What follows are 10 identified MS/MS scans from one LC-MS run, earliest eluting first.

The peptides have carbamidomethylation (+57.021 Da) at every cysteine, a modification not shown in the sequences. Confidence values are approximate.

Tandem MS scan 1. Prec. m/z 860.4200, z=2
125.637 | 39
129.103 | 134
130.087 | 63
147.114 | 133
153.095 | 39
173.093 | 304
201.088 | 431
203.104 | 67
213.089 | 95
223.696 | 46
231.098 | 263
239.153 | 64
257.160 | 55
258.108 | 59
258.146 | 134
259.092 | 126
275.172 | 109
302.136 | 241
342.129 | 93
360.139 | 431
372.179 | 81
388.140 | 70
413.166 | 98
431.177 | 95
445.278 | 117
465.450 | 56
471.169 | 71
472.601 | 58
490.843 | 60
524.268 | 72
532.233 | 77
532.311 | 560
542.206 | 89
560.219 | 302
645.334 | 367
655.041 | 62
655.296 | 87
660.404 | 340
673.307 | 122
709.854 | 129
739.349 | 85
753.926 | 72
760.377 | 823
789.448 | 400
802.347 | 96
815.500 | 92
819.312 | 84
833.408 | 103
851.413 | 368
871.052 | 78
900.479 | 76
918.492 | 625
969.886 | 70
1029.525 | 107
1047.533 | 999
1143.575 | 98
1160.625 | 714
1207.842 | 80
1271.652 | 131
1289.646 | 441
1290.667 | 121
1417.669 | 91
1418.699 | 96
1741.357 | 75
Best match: AETEELEEEKSGLQK
ID confidence: 99%
Next best: none close
Theoretical neutral mass: 1718.8210 Da | Precursor error: +2.6 ppm | Share of listed intensity explained: 85% | Bond coverage: 12 of 14 | Source protein: Fos-related antigen 2 (FOSL2, P15408) | Protein positions: 154-168
Peak annotations:
y1-H2O 129.103
y1-NH3 130.087
y1 147.114
a2 173.093
b2 201.088
internal ET-CO 203.104
internal ET-H2O 213.089
internal ET 231.098
y2-H2O 257.160
y2-NH3 258.146
internal EE 259.092
y2 275.172
b3 302.136
internal ETE-H2O 342.129
internal ETE 360.139
internal EEL 372.179
b4-H2O 413.166
b4 431.177
y4 445.278
y9++ 524.268
y5 532.311
b5-H2O 542.206
b5 560.219
y11++ 645.334
b6-H2O 655.296
y6 660.404
b6 673.307
y12++ 709.854
y13++ 760.377
y7 789.448
b7 802.347
prec-H2O++ 851.413
y8-H2O 900.479
y8 918.492
y9-H2O 1029.525
y9 1047.533
y10 1160.625
y11-H2O 1271.652
y11 1289.646
y12 1418.699

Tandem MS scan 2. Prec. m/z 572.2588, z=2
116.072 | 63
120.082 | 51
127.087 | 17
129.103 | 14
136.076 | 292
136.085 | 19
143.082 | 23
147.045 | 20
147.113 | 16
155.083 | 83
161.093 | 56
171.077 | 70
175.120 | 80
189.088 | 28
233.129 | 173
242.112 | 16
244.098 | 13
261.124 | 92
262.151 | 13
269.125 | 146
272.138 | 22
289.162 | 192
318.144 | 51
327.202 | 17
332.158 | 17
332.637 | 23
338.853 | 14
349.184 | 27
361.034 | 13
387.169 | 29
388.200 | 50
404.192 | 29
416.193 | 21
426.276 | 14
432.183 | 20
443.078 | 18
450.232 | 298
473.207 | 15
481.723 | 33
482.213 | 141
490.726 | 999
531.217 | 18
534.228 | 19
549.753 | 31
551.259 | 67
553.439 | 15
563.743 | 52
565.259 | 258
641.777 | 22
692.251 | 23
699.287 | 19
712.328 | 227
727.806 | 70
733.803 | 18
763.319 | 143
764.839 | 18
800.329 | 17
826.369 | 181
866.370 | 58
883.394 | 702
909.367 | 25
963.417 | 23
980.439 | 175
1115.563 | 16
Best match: YPGNFDTSSR
ID confidence: 99%
Next best: none close
Theoretical neutral mass: 1142.4993 Da | Precursor error: +3.3 ppm | Share of listed intensity explained: 79% | Bond coverage: 9 of 9 | Source protein: Fos-related antigen 2 (FOSL2, P15408) | Protein positions: 5-14
Peak annotations:
imm(F) 120.082
internal PG-CO 127.087
imm(Y) 136.076
internal PG 155.083
internal TS-CO 161.093
internal TS-H2O 171.077
y1 175.120
internal TS 189.088
a2 233.129
b2 261.124
y2 262.151
internal PGN 269.125
b3 318.144
y3-NH3 332.158
y3 349.184
internal PGNF 416.193
y4 450.232
y9-H2O++ 481.723
y9-NH3++ 482.213
y9++ 490.726
internal PGNFD 531.217
prec-NH3++ 563.743
y5 565.259
y6 712.328
y7 826.369
y8-NH3 866.370
y8 883.394
y9-NH3 963.417
y9 980.439

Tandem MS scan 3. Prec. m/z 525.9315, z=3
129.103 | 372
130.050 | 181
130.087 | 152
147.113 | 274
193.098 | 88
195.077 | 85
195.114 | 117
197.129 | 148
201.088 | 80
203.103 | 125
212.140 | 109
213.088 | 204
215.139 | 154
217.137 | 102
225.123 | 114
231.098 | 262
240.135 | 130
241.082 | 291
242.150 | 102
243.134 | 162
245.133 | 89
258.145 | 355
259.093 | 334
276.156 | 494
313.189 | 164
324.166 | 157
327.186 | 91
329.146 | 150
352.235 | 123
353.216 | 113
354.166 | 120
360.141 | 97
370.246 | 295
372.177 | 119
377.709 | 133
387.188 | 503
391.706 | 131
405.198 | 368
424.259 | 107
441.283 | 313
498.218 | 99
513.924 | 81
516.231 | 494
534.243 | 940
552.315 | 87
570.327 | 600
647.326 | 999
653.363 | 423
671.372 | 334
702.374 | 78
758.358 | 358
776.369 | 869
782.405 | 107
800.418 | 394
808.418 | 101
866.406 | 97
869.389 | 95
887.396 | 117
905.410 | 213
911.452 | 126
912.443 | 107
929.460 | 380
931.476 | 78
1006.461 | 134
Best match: KLQAETEELEEEK
ID confidence: 99%
Next best: none close
Theoretical neutral mass: 1574.7675 Da | Precursor error: +3.2 ppm | Share of listed intensity explained: 88% | Bond coverage: 10 of 12 | Source protein: Fos-related antigen 2 (FOSL2, P15408) | Protein positions: 151-163
Peak annotations:
y1-H2O 129.103
y1-NH3 130.087
y1 147.113
internal AE 201.088
y3++ 203.103
b4-H2O++ 212.140
internal ET-H2O 213.088
internal EL-CO 215.139
internal EL-H2O 225.123
internal ET 231.098
internal EE-H2O 241.082
internal LQ 242.150
internal EL 243.134
y2-H2O 258.145
internal EE 259.093
y2 276.156
internal LQA 313.189
y5++ 324.166
b6-H2O++ 327.186
internal QAE 329.146
b3-H2O 352.235
b3-NH3 353.216
internal EEL-H2O 354.166
internal ETE 360.141
b3 370.246
internal EEL 372.177
y3-H2O 387.188
b7-H2O++ 391.706
y3 405.198
b4-NH3 424.259
b4 441.283
y4-H2O 516.231
y4 534.243
b5-H2O 552.315
b5 570.327
y5 647.326
b6-H2O 653.363
b6 671.372
y6-H2O 758.358
y6 776.369
b7-H2O 782.405
b7 800.418
y7-H2O 887.396
y7 905.410
b8-H2O 911.452
b8 929.460
y8 1006.461

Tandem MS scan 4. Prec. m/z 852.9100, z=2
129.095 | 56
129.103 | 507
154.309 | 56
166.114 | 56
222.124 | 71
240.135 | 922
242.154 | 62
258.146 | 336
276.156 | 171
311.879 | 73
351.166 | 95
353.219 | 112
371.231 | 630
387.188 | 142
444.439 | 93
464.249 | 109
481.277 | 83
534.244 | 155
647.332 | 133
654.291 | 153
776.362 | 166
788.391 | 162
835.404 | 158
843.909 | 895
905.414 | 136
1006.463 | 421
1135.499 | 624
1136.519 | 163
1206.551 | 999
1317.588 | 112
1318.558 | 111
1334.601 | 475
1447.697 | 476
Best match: EKLQAETEELEEEK
ID confidence: 90%
Next best: none close
Theoretical neutral mass: 1703.8101 Da | Precursor error: -2.8 ppm | Share of listed intensity explained: 86% | Bond coverage: 11 of 13 | Source protein: Fos-related antigen 2 (FOSL2, P15408) | Protein positions: 150-163
Peak annotations:
y1-H2O 129.103
b2-H2O 240.135
b2 258.146
y2 276.156
b3-H2O 353.219
b3 371.231
y3-H2O 387.188
b4-H2O 481.277
y4 534.244
y5 647.332
y6 776.362
y13++ 788.391
prec-H2O++ 843.909
y7 905.414
y8 1006.463
y9 1135.499
y10 1206.551
y11-NH3 1317.588
y11 1334.601
y12 1447.697

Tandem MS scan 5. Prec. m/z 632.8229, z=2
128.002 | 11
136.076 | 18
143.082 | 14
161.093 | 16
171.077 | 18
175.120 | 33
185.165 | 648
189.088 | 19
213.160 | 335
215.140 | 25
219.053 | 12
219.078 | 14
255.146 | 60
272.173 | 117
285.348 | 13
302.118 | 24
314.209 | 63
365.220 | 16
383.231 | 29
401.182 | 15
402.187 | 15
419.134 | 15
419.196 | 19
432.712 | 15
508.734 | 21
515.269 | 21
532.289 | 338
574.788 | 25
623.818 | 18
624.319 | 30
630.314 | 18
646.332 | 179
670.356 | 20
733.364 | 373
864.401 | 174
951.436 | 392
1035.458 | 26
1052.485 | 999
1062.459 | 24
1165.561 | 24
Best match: VITSMSNPYPR
ID confidence: 99%
Next best: none close
Theoretical neutral mass: 1263.6282 Da | Precursor error: +2.4 ppm | Share of listed intensity explained: 93% | Bond coverage: 9 of 10 | Source protein: Fos-related antigen 2 (FOSL2, P15408) | Protein positions: 68-78
Peak annotations:
imm(Y) 136.076
internal TS-CO 161.093
internal TS-H2O 171.077
y1 175.120
a2 185.165
internal TS 189.088
b2 213.160
internal IT 215.140
y2-NH3 255.146
y2 272.173
b3 314.209
b4-H2O 383.231
y7++ 432.712
y4-NH3 515.269
b5 532.289
prec-H2O++ 623.818
y5 646.332
b7 733.364
y7 864.401
y8 951.436
y9-NH3 1035.458
y9 1052.485
y10 1165.561

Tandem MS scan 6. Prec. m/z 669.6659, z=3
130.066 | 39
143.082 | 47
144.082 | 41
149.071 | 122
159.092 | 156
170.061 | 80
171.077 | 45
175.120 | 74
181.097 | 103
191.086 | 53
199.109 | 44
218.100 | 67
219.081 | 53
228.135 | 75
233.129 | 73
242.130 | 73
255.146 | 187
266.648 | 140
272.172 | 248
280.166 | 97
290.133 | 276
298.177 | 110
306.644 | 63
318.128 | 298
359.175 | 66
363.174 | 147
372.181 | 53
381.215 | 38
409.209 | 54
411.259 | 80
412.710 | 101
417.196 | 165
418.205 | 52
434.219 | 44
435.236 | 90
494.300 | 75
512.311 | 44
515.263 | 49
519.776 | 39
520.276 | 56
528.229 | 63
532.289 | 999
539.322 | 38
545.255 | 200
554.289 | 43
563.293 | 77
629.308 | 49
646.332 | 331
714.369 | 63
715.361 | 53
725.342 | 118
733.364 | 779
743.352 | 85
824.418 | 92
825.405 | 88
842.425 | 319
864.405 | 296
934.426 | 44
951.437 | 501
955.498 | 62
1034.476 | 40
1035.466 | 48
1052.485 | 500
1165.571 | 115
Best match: WMVQPTVITSMSNPYPR
ID confidence: 99%
Next best: none close
Theoretical neutral mass: 2005.9754 Da | Precursor error: +0.2 ppm | Share of listed intensity explained: 82% | Bond coverage: 14 of 16 | Source protein: Fos-related antigen 2 (FOSL2, P15408) | Protein positions: 62-78
Peak annotations:
imm(W) 159.092
y1 175.120
internal PT-H2O 181.097
internal SM-CO 191.086
internal PT 199.109
internal SM 219.081
internal VQ 228.135
y2-NH3 255.146
y4++ 266.648
y2 272.172
internal PTV-H2O 280.166
a2 290.133
internal PTV 298.177
b2 318.128
internal MVQ 359.175
internal PTVI 411.259
b3 417.196
y3-NH3 418.205
y3 435.236
internal PTVIT 512.311
y4-NH3 515.263
b4-NH3 528.229
y4 532.289
b4 545.255
y5-NH3 629.308
y5 646.332
a6 715.361
b6-H2O 725.342
y6 733.364
b6 743.352
b7-H2O 824.418
b7-NH3 825.405
b7 842.425
y7 864.405
y8 951.437
y9-H2O 1034.476
y9-NH3 1035.466
y9 1052.485
y10 1165.571

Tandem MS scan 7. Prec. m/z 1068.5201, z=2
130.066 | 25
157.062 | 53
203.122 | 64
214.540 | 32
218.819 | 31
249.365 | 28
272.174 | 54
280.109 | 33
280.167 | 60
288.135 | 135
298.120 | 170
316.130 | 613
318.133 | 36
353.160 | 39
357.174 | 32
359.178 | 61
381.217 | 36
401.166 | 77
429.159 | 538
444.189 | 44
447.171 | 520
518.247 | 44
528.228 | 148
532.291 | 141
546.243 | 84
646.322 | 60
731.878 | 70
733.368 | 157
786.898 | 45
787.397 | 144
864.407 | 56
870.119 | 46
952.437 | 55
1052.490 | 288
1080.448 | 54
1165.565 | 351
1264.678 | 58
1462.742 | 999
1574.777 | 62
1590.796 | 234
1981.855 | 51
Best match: Q[+0.9840]WMVQPTVITSMSNPYPR
ID confidence: 99%
Next best: none close
Theoretical neutral mass: 2135.0180 Da | Precursor error: +3.6 ppm | Share of listed intensity explained: 83% | Bond coverage: 10 of 17 | Source protein: Fos-related antigen 2 (FOSL2, P15408) | Protein positions: 61-78
Peak annotations:
y2 272.174
a2 288.135
b2-H2O 298.120
b2 316.130
internal MVQ 359.178
b3-H2O 429.159
b3 447.171
a4 518.247
b4-H2O 528.228
y4 532.291
b4 546.243
y13++ 731.878
y6 733.368
y14-H2O++ 786.898
y14-NH3++ 787.397
y7 864.407
y9 1052.490
y10 1165.565
y13 1462.742
y14 1590.796

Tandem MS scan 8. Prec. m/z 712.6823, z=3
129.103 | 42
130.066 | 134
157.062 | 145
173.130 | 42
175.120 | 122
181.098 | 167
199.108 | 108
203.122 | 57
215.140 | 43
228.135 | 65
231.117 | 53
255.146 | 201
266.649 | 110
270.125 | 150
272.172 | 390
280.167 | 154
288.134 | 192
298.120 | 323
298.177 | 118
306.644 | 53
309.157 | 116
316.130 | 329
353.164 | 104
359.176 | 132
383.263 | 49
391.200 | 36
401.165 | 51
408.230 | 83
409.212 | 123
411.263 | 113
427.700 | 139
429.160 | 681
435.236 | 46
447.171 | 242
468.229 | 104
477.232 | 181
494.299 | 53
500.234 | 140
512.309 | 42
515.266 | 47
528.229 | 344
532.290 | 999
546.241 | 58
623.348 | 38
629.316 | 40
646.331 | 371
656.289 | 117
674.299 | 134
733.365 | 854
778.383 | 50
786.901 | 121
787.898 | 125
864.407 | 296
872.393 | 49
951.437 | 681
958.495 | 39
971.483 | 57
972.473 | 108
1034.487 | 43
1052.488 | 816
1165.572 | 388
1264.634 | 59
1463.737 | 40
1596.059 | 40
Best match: Q[+0.9840]WMVQPTVITSMSNPYPR
ID confidence: 99%
Next best: none close
Theoretical neutral mass: 2135.0180 Da | Precursor error: +3.3 ppm | Share of listed intensity explained: 80% | Bond coverage: 15 of 17 | Source protein: Fos-related antigen 2 (FOSL2, P15408) | Protein positions: 61-78
Peak annotations:
y1 175.120
internal PT-H2O 181.098
internal PT 199.108
internal MV-CO 203.122
internal IT 215.140
internal VQ 228.135
internal MV 231.117
y2-NH3 255.146
y4++ 266.649
y2 272.172
internal PTV-H2O 280.167
a2 288.134
b2-H2O 298.120
internal PTV 298.177
b2 316.130
internal MVQ 359.176
internal PTVI 411.263
b3-H2O 429.160
y3 435.236
b3 447.171
internal PTVIT 512.309
y4-NH3 515.266
b4-H2O 528.229
y4 532.290
b4 546.241
y5 646.331
b5-H2O 656.289
b5 674.299
y6 733.365
y14-H2O++ 786.901
y7 864.407
b7 872.393
y8 951.437
y9 1052.488
y10 1165.572
y11 1264.634

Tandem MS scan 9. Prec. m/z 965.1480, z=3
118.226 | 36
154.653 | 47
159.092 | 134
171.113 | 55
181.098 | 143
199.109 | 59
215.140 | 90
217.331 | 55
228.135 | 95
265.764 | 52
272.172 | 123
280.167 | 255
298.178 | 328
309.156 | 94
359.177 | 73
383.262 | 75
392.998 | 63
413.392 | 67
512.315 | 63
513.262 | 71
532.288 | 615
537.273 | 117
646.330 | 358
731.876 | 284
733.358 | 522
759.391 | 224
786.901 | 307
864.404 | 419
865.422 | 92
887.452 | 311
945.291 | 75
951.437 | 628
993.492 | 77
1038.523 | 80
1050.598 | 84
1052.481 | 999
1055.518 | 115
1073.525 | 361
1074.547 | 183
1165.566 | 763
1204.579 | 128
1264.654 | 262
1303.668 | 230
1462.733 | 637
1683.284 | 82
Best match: ITTSQDLQWMVQPTVITSMSNPYPR
ID confidence: 99%
Next best: none close
Theoretical neutral mass: 2892.4150 Da | Precursor error: +2.5 ppm | Share of listed intensity explained: 82% | Bond coverage: 15 of 24 | Source protein: Fos-related antigen 2 (FOSL2, P15408) | Protein positions: 54-78
Peak annotations:
imm(W) 159.092
internal PT-CO 171.113
internal PT-H2O 181.098
internal PT 199.109
b2 215.140
internal VQ 228.135
y2 272.172
b3-H2O 298.178
internal MVQ 359.177
b5-H2O 513.262
y4 532.288
y5 646.330
y13++ 731.876
y6 733.358
b7 759.391
y14-H2O++ 786.901
y7 864.404
b8 887.452
y8 951.437
y9 1052.481
b9-H2O 1055.518
b9 1073.525
y10 1165.566
b10 1204.579
y11 1264.654
y13 1462.733

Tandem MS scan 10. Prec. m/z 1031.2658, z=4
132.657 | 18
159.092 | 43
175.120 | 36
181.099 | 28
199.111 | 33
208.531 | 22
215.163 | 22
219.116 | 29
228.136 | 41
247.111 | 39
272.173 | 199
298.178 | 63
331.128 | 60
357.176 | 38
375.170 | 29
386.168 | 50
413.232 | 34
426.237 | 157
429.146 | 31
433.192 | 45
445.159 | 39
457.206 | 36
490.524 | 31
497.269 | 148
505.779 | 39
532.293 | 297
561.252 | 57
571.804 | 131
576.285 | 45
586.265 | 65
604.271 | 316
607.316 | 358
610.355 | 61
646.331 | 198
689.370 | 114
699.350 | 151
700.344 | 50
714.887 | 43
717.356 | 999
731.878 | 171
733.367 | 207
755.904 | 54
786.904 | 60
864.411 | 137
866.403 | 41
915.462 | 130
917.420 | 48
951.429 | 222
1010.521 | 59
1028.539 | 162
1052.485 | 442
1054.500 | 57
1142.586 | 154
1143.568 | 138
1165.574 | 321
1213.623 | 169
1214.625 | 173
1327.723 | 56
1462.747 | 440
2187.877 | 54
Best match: PGSGSAFIPTINAITTSQDLQWM[+15.9949]VQPTVITSMSNPYPR
ID confidence: 90%
Next best: none close
Theoretical neutral mass: 4121.0238 Da | Precursor error: +2.5 ppm | Share of listed intensity explained: 79% | Bond coverage: 18 of 37 | Source protein: Fos-related antigen 2 (FOSL2, P15408) | Protein positions: 41-78
Peak annotations:
imm(W) 159.092
y1 175.120
internal PT-H2O 181.099
internal PT 199.111
internal M[+15.9949]V-CO 219.116
internal IN 228.136
internal M[+15.9949]V 247.111
y2 272.173
internal PTV 298.178
internal SQD 331.128
internal QDL 357.176
internal M[+15.9949]VQ 375.170
b5 386.168
internal PTIN 426.237
internal WM[+15.9949]V 433.192
b6 457.206
y4 532.293
internal QWM[+15.9949]V 561.252
b7-H2O 586.265
b7 604.271
internal PTINAI 610.355
y5 646.331
b8-H2O 699.350
b8 717.356
y13++ 731.878
y6 733.367
y14-H2O++ 786.904
y7 864.411
b10 915.462
y8 951.429
b11-H2O 1010.521
b11 1028.539
y9 1052.485
b12 1142.586
y10 1165.574
b13 1213.623
b13 M+1 1214.625
y13 1462.747

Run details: The sample was sourced from Homo sapiens. Note that fragmentation was by HCD.